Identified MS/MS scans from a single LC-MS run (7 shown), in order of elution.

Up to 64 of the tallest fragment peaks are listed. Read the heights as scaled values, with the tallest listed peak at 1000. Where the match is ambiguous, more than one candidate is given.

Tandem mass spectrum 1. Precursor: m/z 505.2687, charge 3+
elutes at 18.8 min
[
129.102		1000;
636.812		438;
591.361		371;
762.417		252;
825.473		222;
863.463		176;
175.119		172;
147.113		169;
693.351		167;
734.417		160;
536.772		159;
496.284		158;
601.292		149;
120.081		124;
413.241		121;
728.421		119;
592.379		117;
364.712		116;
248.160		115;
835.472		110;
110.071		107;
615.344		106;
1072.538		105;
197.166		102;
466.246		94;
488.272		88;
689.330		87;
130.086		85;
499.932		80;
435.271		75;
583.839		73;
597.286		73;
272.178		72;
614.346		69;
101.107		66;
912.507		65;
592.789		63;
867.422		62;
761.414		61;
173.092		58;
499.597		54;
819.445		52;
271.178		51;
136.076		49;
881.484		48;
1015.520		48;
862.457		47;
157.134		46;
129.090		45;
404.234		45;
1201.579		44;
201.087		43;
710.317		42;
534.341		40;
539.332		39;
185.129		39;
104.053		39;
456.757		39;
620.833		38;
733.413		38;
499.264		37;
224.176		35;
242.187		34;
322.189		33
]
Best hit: KLAEGCSPHGVIFR [99%]
Modifications: none
Formula: C67H108N20O18S
Fragment matches:
[
129.102		1000 "?";
636.812		438 "y12²⁺";
591.361		371 "y5";
762.417		252 "?";
825.473		222 "y7";
863.463		176 "?";
175.119		172 "y1";
147.113		169 "?";
693.351		167 "y13²⁺";
734.417		160 "?";
536.772		159 "y10²⁺";
496.284		158 "?";
601.292		149 "y11²⁺";
120.081		124 "immonium F";
413.241		121 "y7²⁺";
728.421		119 "y6";
592.379		117 "?";
364.712		116 "y6²⁺";
248.160		115 "?";
835.472		110 "?";
110.071		107 "immonium H";
615.344		106 "?";
1072.538		105 "y10";
197.166		102 "?";
466.246		94 "?";
488.272		88 "?";
689.330		87 "b7";
130.086		85 "?";
499.932		80 "precursor-NH3³⁺ iso1";
435.271		75 "y3";
583.839		73 "?";
597.286		73 "?";
272.178		72 "?";
614.346		69 "?";
101.107		66 "a1";
912.507		65 "y8";
592.789		63 "?";
867.422		62 "?";
761.414		61 "?";
173.092		58 "internal AE-CO";
499.597		54 "precursor-NH3³⁺";
819.445		52 "?";
271.178		51 "?";
136.076		49 "?";
881.484		48 "?";
1015.520		48 "y9";
862.457		47 "?";
157.134		46 "internal LA-CO";
129.090		45 "?";
404.234		45 "?";
1201.579		44 "y11";
201.087		43 "internal AE";
710.317		42 "?";
534.341		40 "y4";
539.332		39 "?";
185.129		39 "internal LA";
104.053		39 "?";
456.757		39 "y8²⁺";
620.833		38 "?";
733.413		38 "?";
499.264		37 "precursor-H2O³⁺";
224.176		35 "b2-H2O";
242.187		34 "b2";
322.189		33 "y2"
]

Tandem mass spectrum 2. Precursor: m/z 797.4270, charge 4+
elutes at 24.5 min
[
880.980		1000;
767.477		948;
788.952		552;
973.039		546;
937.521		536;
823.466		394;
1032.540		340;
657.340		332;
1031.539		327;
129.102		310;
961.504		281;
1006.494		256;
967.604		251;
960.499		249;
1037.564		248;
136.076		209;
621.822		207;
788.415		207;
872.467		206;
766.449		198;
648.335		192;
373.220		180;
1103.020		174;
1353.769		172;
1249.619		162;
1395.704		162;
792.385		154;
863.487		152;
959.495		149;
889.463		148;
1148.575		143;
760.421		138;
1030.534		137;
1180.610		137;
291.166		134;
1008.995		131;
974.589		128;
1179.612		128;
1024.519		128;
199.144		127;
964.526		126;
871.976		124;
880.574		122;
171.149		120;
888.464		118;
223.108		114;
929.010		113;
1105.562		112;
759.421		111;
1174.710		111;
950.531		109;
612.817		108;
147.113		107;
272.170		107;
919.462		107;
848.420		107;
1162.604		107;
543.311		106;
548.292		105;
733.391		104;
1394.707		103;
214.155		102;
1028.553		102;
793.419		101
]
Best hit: ELKHELLSYEAIDNGNSVTVKQSIKVSGK [90%]
Modifications: none
Formula: C139H232N38O47
Fragment matches:
[
880.980		1000 "y17²⁺";
767.477		948 "?";
788.952		552 "?";
973.039		546 "y19²⁺";
937.521		536 "y18²⁺";
823.466		394 "y16²⁺";
1032.540		340 "?";
657.340		332 "b11²⁺";
1031.539		327 "?";
129.102		310 "y1-H2O";
961.504		281 "?";
1006.494		256 "?";
967.604		251 "?";
960.499		249 "?";
1037.564		248 "y20²⁺";
136.076		209 "immonium Y";
621.822		207 "b10²⁺";
788.415		207 "?";
872.467		206 "y17-NH3²⁺";
766.449		198 "y15²⁺";
648.335		192 "b11-H2O²⁺";
373.220		180 "?";
1103.020		174 "?";
1353.769		172 "?";
1249.619		162 "?";
1395.704		162 "?";
792.385		154 "?";
863.487		152 "?";
959.495		149 "?";
889.463		148 "?";
1148.575		143 "?";
760.421		138 "?";
1030.534		137 "?";
1180.610		137 "?";
291.166		134 "y3";
1008.995		131 "?";
974.589		128 "y9";
1179.612		128 "?";
1024.519		128 "?";
199.144		127 "?";
964.526		126 "y19-NH3²⁺";
871.976		124 "y17-H2O²⁺";
880.574		122 "?";
171.149		120 "?";
888.464		118 "?";
223.108		114 "?";
929.010		113 "y18-NH3²⁺";
1105.562		112 "?";
759.421		111 "?";
1174.710		111 "y11";
950.531		109 "b8";
612.817		108 "b10-H2O²⁺";
147.113		107 "y1";
272.170		107 "?";
919.462		107 "?";
848.420		107 "b15-NH3²⁺";
1162.604		107 "y22²⁺";
543.311		106 "?";
548.292		105 "b9-H2O²⁺";
733.391		104 "b6-NH3";
1394.707		103 "?";
214.155		102 "?";
1028.553		102 "y20-H2O²⁺";
793.419		101 "?"
]

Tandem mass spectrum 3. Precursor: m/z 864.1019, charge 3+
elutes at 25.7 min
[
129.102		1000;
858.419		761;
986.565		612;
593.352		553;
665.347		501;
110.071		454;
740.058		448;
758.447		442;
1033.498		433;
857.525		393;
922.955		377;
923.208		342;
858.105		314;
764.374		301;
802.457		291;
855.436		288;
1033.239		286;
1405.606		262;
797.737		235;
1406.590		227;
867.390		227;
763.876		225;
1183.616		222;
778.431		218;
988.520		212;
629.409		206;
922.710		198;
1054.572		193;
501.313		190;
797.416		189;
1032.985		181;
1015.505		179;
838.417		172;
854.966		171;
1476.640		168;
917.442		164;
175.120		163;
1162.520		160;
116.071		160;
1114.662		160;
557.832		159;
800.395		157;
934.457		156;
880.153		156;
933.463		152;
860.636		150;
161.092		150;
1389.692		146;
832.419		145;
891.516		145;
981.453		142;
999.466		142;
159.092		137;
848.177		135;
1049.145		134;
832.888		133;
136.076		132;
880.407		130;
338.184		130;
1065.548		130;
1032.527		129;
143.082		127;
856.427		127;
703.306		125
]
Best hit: AEGDLRENGGYQDAKEVEKVLNR [90%]
Modifications: none
Formula: C108H176N34O40
Fragment matches:
[
129.102		1000 "?";
858.419		761 "precursor-NH3³⁺";
986.565		612 "y8";
593.352		553 "y10²⁺";
665.347		501 "?";
110.071		454 "?";
740.058		448 "?";
758.447		442 "y6";
1033.498		433 "?";
857.525		393 "y7";
922.955		377 "?";
923.208		342 "?";
858.105		314 "precursor-H2O³⁺";
764.374		301 "?";
802.457		291 "?";
855.436		288 "?";
1033.239		286 "?";
1405.606		262 "b13";
797.737		235 "?";
1406.590		227 "?";
867.390		227 "b16²⁺";
763.876		225 "?";
1183.616		222 "?";
778.431		218 "?";
988.520		212 "?";
629.409		206 "y5";
922.710		198 "?";
1054.572		193 "?";
501.313		190 "y4";
797.416		189 "?";
1032.985		181 "?";
1015.505		179 "?";
838.417		172 "?";
854.966		171 "?";
1476.640		168 "b14";
917.442		164 "?";
175.120		163 "y1";
1162.520		160 "b11";
116.071		160 "?";
1114.662		160 "y9";
557.832		159 "y9²⁺";
800.395		157 "?";
934.457		156 "?";
880.153		156 "?";
933.463		152 "?";
860.636		150 "?";
161.092		150 "?";
1389.692		146 "?";
832.419		145 "?";
891.516		145 "?";
981.453		142 "b18²⁺";
999.466		142 "b10";
159.092		137 "?";
848.177		135 "?";
1049.145		134 "?";
832.888		133 "?";
136.076		132 "immonium Y";
880.407		130 "?";
338.184		130 "?";
1065.548		130 "?";
1032.527		129 "?";
143.082		127 "?";
856.427		127 "?";
703.306		125 "b13²⁺"
]

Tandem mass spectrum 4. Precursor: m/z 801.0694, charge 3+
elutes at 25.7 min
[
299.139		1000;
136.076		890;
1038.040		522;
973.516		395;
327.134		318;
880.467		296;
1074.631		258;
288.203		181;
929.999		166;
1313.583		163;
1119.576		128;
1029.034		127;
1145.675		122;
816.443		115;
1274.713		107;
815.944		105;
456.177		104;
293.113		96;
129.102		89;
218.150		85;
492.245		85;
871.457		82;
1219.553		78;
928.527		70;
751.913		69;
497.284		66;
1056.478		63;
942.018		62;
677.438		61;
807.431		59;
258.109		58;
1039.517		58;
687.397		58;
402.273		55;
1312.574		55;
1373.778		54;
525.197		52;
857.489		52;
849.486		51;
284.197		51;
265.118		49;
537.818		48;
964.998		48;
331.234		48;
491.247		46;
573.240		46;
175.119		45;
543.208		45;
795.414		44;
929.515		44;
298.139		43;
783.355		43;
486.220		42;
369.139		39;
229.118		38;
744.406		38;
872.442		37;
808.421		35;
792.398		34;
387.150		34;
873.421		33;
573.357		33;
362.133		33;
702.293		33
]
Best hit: YYESVEQEVEAPKGDFKAIAK [99%]
Modifications: none
Formula: C109H165N25O36
Fragment matches:
[
299.139		1000 "a2";
136.076		890 "immonium Y";
1038.040		522 "y19²⁺";
973.516		395 "y18²⁺";
327.134		318 "b2";
880.467		296 "y16²⁺";
1074.631		258 "y10";
288.203		181 "?";
929.999		166 "y17²⁺";
1313.583		163 "?";
1119.576		128 "y20²⁺";
1029.034		127 "y19-H2O²⁺";
1145.675		122 "y11";
816.443		115 "y15²⁺ iso1";
1274.713		107 "y12";
815.944		105 "y15²⁺";
456.177		104 "b3";
293.113		96 "internal YE";
129.102		89 "y1-H2O";
218.150		85 "y2";
492.245		85 "?";
871.457		82 "y16-H2O²⁺";
1219.553		78 "?";
928.527		70 "?";
751.913		69 "y14²⁺";
497.284		66 "?";
1056.478		63 "?";
942.018		62 "?";
677.438		61 "y6";
807.431		59 "y15-NH3²⁺";
258.109		58 "internal EQ";
1039.517		58 "?";
687.397		58 "y13²⁺";
402.273		55 "y4";
1312.574		55 "?";
1373.778		54 "y13";
525.197		52 "b4-H2O";
857.489		52 "?";
849.486		51 "y8";
284.197		51 "?";
265.118		49 "internal YE-CO";
537.818		48 "y10²⁺";
964.998		48 "y18-NH3²⁺";
331.234		48 "y3";
491.247		46 "?";
573.240		46 "?";
175.119		45 "?";
543.208		45 "b4";
795.414		44 "?";
929.515		44 "?";
298.139		43 "internal EAP";
783.355		43 "?";
486.220		42 "internal VEQE";
369.139		39 "internal EQE-H2O";
229.118		38 "internal VE";
744.406		38 "?";
872.442		37 "?";
808.421		35 "?";
792.398		34 "?";
387.150		34 "internal EQE";
873.421		33 "?";
573.357		33 "?";
362.133		33 "?";
702.293		33 "?"
]

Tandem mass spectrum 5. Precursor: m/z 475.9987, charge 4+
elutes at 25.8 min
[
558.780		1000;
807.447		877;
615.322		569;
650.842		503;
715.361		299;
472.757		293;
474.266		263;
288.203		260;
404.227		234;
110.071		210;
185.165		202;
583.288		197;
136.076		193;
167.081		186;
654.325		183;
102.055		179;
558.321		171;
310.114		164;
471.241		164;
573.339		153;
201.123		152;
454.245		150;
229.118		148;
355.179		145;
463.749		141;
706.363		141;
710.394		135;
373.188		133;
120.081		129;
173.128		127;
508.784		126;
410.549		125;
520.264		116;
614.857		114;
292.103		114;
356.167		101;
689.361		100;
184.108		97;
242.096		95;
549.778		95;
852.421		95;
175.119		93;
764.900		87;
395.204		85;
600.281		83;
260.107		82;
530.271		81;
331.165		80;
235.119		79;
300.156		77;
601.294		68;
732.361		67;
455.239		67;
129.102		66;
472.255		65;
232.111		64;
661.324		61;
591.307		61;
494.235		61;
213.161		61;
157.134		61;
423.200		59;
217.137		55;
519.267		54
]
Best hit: QMIVEALGDHPHVGEIR [99%]
Modifications: none
Formula: C82H133N25O25S
Fragment matches:
[
558.780		1000 "y10²⁺";
807.447		877 "y7";
615.322		569 "y11²⁺";
650.842		503 "y12²⁺";
715.361		299 "y13²⁺";
472.757		293 "y8²⁺";
474.266		263 "y4";
288.203		260 "y2";
404.227		234 "y7²⁺";
110.071		210 "immonium H";
185.165		202 "internal IV-CO";
583.288		197 "b5-H2O";
136.076		193 "?";
167.081		186 "?";
654.325		183 "b6-H2O";
102.055		179 "immonium E";
558.321		171 "?";
310.114		164 "internal GDH";
471.241		164 "?";
573.339		153 "y5";
201.123		152 "internal VE-CO";
454.245		150 "b4-H2O";
229.118		148 "internal VE";
355.179		145 "b3-H2O";
463.749		141 "y8-H2O²⁺";
706.363		141 "y13-H2O²⁺";
710.394		135 "y6";
373.188		133 "b3";
120.081		129 "?";
173.128		127 "?";
508.784		126 "?";
410.549		125 "y11³⁺";
520.264		116 "?";
614.857		114 "?";
292.103		114 "?";
356.167		101 "b3-NH3";
689.361		100 "?";
184.108		97 "?";
242.096		95 "b2-H2O";
549.778		95 "y10-H2O²⁺";
852.421		95 "?";
175.119		93 "y1";
764.900		87 "y14²⁺";
395.204		85 "?";
600.281		83 "?";
260.107		82 "b2";
530.271		81 "y9²⁺";
331.165		80 "?";
235.119		79 "internal HP";
300.156		77 "internal VEA";
601.294		68 "b5";
732.361		67 "?";
455.239		67 "b4-NH3";
129.102		66 "?";
472.255		65 "b4";
232.111		64 "a2";
661.324		61 "?";
591.307		61 "?";
494.235		61 "?";
213.161		61 "internal IV";
157.134		61 "?";
423.200		59 "internal LGDH";
217.137		55 "?";
519.267		54 "?"
]

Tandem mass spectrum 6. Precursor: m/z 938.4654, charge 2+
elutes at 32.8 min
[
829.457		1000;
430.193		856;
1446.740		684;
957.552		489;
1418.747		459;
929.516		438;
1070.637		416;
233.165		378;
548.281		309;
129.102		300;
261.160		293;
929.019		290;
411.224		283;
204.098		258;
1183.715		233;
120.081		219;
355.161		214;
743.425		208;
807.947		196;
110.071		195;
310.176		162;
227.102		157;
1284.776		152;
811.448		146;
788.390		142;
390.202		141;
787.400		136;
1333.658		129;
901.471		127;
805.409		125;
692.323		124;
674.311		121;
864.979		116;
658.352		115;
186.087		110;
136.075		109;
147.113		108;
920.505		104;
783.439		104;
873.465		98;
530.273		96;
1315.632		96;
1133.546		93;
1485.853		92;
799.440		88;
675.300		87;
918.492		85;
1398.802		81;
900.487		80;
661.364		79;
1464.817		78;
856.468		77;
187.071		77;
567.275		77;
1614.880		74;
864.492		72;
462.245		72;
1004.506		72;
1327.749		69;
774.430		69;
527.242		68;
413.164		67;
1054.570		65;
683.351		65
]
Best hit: RSFAPVSQMELSIPEQG [90%]
Modifications: none
Formula: C81H130N22O27S
Fragment matches:
[
829.457		1000 "?";
430.193		856 "y4";
1446.740		684 "b13";
957.552		489 "?";
1418.747		459 "a13";
929.516		438 "?";
1070.637		416 "?";
233.165		378 "?";
548.281		309 "?";
129.102		300 "?";
261.160		293 "?";
929.019		290 "?";
411.224		283 "?";
204.098		258 "y2";
1183.715		233 "?";
120.081		219 "immonium F";
355.161		214 "internal PEQ";
743.425		208 "?";
807.947		196 "?";
110.071		195 "?";
310.176		162 "?";
227.102		157 "?";
1284.776		152 "?";
811.448		146 "?";
788.390		142 "?";
390.202		141 "?";
787.400		136 "?";
1333.658		129 "b12";
901.471		127 "?";
805.409		125 "?";
692.323		124 "?";
674.311		121 "?";
864.979		116 "?";
658.352		115 "?";
186.087		110 "y2-H2O";
136.075		109 "?";
147.113		108 "?";
920.505		104 "?";
783.439		104 "?";
873.465		98 "b8";
530.273		96 "?";
1315.632		96 "?";
1133.546		93 "b10";
1485.853		92 "?";
799.440		88 "?";
675.300		87 "?";
918.492		85 "?";
1398.802		81 "?";
900.487		80 "?";
661.364		79 "?";
1464.817		78 "?";
856.468		77 "?";
187.071		77 "y2-NH3";
567.275		77 "b10²⁺";
1614.880		74 "?";
864.492		72 "?";
462.245		72 "b4";
1004.506		72 "b9";
1327.749		69 "?";
774.430		69 "?";
527.242		68 "?";
413.164		67 "y4-NH3";
1054.570		65 "?";
683.351		65 "?"
]

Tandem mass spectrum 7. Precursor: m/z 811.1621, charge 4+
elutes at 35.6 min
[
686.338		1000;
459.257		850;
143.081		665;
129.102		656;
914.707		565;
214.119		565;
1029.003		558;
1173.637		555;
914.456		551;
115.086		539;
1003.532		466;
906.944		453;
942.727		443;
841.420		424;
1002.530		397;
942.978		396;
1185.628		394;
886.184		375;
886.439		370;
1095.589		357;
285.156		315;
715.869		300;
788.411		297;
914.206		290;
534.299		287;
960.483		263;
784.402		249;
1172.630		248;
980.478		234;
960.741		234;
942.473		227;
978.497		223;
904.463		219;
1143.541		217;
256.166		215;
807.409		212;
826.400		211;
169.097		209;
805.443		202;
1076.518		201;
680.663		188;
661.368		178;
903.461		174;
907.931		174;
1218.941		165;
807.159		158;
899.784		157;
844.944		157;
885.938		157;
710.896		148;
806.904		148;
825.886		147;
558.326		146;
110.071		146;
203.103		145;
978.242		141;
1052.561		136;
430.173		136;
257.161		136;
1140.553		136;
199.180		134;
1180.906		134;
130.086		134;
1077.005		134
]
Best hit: TTVGWKGLINDPFMNHTFDINRGLHMAR [90%]
Modifications: none
Formula: C144H221N43O39S2
Fragment matches:
[
686.338		1000 "y17³⁺";
459.257		850 "?";
143.081		665 "?";
129.102		656 "?";
914.707		565 "?";
214.119		565 "?";
1029.003		558 "y17²⁺";
1173.637		555 "?";
914.456		551 "?";
115.086		539 "?";
1003.532		466 "?";
906.944		453 "y15²⁺";
942.727		443 "?";
841.420		424 "y14²⁺";
1002.530		397 "?";
942.978		396 "?";
1185.628		394 "b11";
886.184		375 "?";
886.439		370 "?";
1095.589		357 "?";
285.156		315 "?";
715.869		300 "y12²⁺";
788.411		297 "?";
914.206		290 "?";
534.299		287 "y9²⁺";
960.483		263 "?";
784.402		249 "y13²⁺";
1172.630		248 "?";
980.478		234 "y16²⁺";
960.741		234 "?";
942.473		227 "?";
978.497		223 "?";
904.463		219 "?";
1143.541		217 "y19²⁺";
256.166		215 "?";
807.409		212 "precursor-NH3⁴⁺ iso2";
826.400		211 "?";
169.097		209 "?";
805.443		202 "?";
1076.518		201 "?";
680.663		188 "?";
661.368		178 "?";
903.461		174 "?";
907.931		174 "?";
1218.941		165 "?";
807.159		158 "precursor-NH3⁴⁺ iso1";
899.784		157 "y23³⁺";
844.944		157 "?";
885.938		157 "?";
710.896		148 "?";
806.904		148 "precursor-NH3⁴⁺";
825.886		147 "?";
558.326		146 "?";
110.071		146 "immonium H";
203.103		145 "b2";
978.242		141 "?";
1052.561		136 "?";
430.173		136 "?";
257.161		136 "?";
1140.553		136 "?";
199.180		134 "?";
1180.906		134 "?";
130.086		134 "?";
1077.005		134 "?"
]
Further peaks fit a co-eluting peptide: SGCSIGIVDMVVPSQK [z=2] - 459.257: y4, 558.326: y5, 903.461: y8, 1002.530: y9, 1172.630: y11

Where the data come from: The sample material stems from Akkermansia muciniphila ATCC BAA-835. Sample conditions: strain: MucT (ATCC BAA-835); material: cells; medium: basal medium; treatment: vehicle control; time: 21 h. enzyme=trypsin. Instrument: Orbitrap Exploris 480 (fragmentation by HCD).